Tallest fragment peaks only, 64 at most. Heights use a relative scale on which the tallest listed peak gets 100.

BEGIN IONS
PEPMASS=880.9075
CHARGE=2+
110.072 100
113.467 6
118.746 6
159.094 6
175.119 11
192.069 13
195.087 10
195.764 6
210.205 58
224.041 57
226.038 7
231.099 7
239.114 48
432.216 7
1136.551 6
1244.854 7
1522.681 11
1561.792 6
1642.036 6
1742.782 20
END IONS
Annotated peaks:
175.119,y1 +R
432.216,y4 +AGE
1522.681,y13
239.114,b2 +HT
231.099,TE internal
110.072,imm H
Peptide: HTEEEGQYELIAGER (60%)
Measured neutral mass: 1759.800 Da

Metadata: Source species: Bacillus subtilis subsp. subtilis str. 168. Cleavage enzyme: trypsin. The peptides were measured on Q Exactive.